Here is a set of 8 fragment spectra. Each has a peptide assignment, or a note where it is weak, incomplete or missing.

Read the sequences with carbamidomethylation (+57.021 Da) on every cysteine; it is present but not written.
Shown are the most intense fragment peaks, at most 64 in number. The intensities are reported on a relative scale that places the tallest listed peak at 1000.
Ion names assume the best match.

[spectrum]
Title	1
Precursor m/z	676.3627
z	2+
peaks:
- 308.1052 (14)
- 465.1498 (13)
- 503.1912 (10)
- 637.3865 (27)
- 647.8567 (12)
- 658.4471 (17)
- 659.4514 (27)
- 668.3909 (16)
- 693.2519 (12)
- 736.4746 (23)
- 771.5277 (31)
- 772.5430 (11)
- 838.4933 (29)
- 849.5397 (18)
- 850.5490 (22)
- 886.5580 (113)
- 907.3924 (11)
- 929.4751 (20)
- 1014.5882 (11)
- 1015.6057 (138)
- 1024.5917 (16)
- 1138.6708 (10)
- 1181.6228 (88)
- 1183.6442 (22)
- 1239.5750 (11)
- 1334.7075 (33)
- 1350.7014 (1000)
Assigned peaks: y(4) 637.39, y(6) 849.54, y(9) 1181.62, y(10)++ 647.86, b(5) 503.19, b(8) 929.48
Best hit: GLGDCLVK[hydroxyisobutyryl]IYK [outside chance]

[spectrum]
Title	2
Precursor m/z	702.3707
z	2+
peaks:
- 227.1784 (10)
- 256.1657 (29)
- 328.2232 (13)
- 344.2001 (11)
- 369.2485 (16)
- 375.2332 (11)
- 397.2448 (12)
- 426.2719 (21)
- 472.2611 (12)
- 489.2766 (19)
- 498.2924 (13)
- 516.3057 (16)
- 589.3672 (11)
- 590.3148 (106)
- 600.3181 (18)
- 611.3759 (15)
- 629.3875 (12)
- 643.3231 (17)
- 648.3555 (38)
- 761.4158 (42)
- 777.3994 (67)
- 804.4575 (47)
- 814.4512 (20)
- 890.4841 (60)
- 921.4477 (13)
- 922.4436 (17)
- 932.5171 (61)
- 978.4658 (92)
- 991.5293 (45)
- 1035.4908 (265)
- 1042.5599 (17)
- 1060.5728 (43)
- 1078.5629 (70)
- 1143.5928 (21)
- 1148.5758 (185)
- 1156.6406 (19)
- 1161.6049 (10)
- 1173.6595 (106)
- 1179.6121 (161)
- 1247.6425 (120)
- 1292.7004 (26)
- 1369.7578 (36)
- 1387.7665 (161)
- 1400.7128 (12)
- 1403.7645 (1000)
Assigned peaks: y(3) 375.23, y(4) 589.37, y(6) 761.42, y(7) 921.45, y(8) 978.47, y(9) 1035.49, y(10) 1148.58, y(11) 1247.64, b(3) 256.17, b(4) 369.25, b(5) 426.27, b(7) 643.32
Best hit: GVVLGGCGDK[hydroxyisobutyryl]SIR [probable]
Formula: C58H102N18O20S
Protein's organism: Mus musculus

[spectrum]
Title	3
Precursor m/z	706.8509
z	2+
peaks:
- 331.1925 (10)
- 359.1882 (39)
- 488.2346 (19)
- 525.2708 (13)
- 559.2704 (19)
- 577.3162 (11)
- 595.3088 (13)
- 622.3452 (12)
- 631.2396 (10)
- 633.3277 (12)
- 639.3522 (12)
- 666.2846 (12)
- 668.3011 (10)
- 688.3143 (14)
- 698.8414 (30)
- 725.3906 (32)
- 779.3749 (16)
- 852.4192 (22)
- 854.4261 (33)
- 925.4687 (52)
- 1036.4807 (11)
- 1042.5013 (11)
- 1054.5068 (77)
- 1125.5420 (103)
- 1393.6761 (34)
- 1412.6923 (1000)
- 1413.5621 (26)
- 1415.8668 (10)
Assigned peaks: y(4) 525.27, y(6) 725.39, y(7) 854.43, y(8) 925.47, y(9) 1054.51, y(10) 1125.54, b(3) 359.19, b(4) 488.23, b(5) 559.27, b(6) 688.31, y(9)-H2O 1036.48, a(3) 331.19, prec 1412.69
Best hit: SK[Lactyl]AEAESLYQSK [probable]
Formula: C60H97N15O24
Protein's organism: Homo sapiens

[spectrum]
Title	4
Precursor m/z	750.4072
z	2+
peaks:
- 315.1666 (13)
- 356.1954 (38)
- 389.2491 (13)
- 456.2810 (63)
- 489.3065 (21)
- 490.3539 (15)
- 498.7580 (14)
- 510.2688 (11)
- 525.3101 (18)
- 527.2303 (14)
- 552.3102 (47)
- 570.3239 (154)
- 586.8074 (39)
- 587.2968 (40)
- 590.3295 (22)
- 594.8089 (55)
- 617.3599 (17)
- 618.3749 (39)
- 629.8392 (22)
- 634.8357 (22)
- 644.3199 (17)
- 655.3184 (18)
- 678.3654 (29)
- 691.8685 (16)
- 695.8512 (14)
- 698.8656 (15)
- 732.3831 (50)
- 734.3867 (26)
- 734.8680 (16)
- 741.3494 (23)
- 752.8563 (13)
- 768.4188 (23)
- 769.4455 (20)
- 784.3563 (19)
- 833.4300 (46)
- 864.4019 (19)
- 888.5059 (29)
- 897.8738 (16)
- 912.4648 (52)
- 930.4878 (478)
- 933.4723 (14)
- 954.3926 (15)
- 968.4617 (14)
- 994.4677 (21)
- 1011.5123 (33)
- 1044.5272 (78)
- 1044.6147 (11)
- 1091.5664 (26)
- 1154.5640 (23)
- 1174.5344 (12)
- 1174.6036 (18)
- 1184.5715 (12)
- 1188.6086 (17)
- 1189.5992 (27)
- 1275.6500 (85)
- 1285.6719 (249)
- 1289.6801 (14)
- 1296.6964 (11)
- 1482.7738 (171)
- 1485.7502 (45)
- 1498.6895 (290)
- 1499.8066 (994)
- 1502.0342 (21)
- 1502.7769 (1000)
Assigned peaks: y(3) 489.31, y(4) 617.36, y(5) 732.38, y(6) 833.43, y(7) 930.49, y(8) 1044.53, y(9)++ 586.81, y(10) 1285.67, b(4) 456.28, b(5) 570.32, b(7) 768.42, b(9) 1011.51, y(7)-H2O 912.46, y(9)-H2O 1154.56, y(10)-NH3++ 634.84, b(5)-H2O 552.31, b(9)-NH3 994.47, prec 1499.81
Best hit: TIIQNPTDQQK[hydroxyisobutyryl]K [favoured]; else TIIQNPTDQQKK[hydroxyisobutyryl] [outside chance]
Protein's organism: Mus musculus

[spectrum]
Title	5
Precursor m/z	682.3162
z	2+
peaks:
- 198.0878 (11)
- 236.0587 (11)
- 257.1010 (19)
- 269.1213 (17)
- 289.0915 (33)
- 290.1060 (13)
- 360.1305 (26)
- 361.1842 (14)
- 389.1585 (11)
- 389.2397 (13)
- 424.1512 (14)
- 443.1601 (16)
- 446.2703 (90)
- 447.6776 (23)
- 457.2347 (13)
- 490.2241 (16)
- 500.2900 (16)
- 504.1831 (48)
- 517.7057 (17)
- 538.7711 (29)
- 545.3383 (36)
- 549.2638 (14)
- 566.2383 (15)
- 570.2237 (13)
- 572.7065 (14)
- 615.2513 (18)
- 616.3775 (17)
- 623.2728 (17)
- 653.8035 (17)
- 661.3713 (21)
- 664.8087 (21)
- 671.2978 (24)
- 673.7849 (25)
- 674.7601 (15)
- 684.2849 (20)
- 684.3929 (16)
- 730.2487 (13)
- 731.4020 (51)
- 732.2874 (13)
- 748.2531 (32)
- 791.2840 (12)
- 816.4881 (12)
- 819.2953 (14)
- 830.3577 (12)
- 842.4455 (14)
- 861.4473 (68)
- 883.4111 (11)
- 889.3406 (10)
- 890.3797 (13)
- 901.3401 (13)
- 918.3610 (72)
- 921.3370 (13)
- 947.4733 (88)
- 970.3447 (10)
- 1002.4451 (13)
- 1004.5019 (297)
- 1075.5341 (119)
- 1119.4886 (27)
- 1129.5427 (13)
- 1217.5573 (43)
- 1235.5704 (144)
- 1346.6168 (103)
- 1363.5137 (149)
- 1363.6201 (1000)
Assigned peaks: y(3) 446.27, y(4) 545.34, y(5) 616.38, y(6) 731.40, y(8) 947.47, y(9) 1004.50, y(10) 1075.53, y(11) 1235.57, y(12)++ 653.80, b(3) 289.09, b(4) 360.13, b(6) 504.18, b(8) 748.25, b(9) 819.30, b(10) 918.36, y(7)-H2O 842.45, y(11)-H2O 1217.56, b(8)-H2O 730.25, prec 1363.62
Best hit: GACAGSEDAVK[Lactyl]AR [probable]
Formula: C53H90N18O22S
Protein's organism: Mus musculus

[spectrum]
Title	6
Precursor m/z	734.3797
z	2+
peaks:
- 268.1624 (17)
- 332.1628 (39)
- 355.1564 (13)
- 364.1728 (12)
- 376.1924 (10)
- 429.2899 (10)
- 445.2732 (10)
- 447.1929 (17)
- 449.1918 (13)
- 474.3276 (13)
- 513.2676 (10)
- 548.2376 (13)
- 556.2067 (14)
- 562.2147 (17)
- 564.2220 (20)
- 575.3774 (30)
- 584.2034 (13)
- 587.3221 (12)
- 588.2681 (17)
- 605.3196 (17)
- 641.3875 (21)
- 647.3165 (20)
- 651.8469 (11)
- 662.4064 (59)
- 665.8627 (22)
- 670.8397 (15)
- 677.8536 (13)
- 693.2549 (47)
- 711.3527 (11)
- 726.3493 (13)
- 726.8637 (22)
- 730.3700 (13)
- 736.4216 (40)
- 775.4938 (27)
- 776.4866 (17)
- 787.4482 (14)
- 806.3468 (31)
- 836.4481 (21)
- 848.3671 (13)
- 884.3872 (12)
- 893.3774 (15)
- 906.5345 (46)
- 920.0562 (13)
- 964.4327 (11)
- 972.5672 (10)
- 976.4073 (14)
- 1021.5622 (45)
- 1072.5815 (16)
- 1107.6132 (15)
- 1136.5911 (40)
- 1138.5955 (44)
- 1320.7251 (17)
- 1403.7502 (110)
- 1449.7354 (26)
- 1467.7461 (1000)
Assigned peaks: y(3) 474.33, y(4) 575.38, y(5) 662.41, y(6) 775.49, y(7) 906.53, y(8) 1021.56, y(9) 1136.59, y(11) 1320.73, b(3) 332.16, b(4) 447.19, b(5) 562.21, b(6) 693.25, b(7) 806.35, b(8) 893.38, y(11)-H2O++ 651.85, b(9)-H2O 976.41, prec 1467.75
Best hit: M[Oxidation]ALDDMISTLK[hydroxyisobutyryl]K [probable]
Formula: C62H110N14O22S2
Protein's organism: Mus musculus

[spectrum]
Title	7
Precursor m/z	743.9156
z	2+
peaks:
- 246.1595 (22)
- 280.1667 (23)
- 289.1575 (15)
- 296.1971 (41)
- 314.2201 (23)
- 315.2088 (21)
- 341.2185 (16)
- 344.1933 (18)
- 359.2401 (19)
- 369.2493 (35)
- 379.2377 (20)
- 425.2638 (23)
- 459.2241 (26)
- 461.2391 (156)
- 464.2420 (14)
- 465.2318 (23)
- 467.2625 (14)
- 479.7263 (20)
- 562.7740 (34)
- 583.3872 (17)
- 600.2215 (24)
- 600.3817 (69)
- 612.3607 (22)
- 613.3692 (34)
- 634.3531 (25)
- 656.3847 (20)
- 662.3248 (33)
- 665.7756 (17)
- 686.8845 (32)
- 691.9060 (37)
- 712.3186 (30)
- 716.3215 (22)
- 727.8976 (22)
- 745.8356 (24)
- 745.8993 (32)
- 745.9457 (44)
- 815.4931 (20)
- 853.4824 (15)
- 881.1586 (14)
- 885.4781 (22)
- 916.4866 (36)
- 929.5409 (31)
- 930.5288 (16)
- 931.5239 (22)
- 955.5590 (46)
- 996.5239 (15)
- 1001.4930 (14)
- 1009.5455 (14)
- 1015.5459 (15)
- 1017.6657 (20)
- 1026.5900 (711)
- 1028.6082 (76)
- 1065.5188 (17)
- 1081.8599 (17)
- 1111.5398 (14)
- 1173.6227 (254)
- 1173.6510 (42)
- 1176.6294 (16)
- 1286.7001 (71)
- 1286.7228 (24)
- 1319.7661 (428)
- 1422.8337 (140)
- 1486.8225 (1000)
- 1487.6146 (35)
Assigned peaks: y(2) 246.16, y(3) 359.24, y(5) 600.38, y(7) 929.54, y(8) 1026.59, y(9) 1173.62, y(10) 1286.72, b(4) 461.24, b(3)-H2O 296.20, prec 1486.82, int(M[Oxidation]PK[hydroxyisobutyryl]) 459.22
Best hit: VTIM[Oxidation]PK[hydroxyisobutyryl]DIQLAR [probable]
Formula: C65H115N17O20S

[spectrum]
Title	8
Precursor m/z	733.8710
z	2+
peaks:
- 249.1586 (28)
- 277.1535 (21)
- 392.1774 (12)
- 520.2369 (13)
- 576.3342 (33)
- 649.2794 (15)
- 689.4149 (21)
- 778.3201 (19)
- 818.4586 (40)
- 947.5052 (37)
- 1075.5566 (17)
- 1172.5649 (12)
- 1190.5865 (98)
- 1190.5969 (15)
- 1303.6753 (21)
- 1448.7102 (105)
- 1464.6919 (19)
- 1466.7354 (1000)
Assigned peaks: y(4) 576.33, y(5) 689.41, y(6) 818.46, y(7) 947.51, y(8) 1075.56, y(9) 1190.59, y(10) 1303.68, b(2) 277.15, b(3) 392.18, b(4) 520.24, b(5) 649.28, b(6) 778.32, y(9)-H2O 1172.56, a(2) 249.16, prec 1466.74
Best hit: YIDQEELNK[hydroxyisobutyryl]TK [probable]
Formula: C64H103N15O24

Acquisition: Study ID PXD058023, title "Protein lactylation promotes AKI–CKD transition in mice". The sample comes from Mus musculus. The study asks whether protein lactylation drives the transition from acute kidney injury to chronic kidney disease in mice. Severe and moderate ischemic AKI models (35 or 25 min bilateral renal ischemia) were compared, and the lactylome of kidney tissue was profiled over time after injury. Cleavage enzyme: trypsin. The mass spectrometer was timsTOF Pro. Fragments with a clear isotope pattern were recalculated as singly charged ions.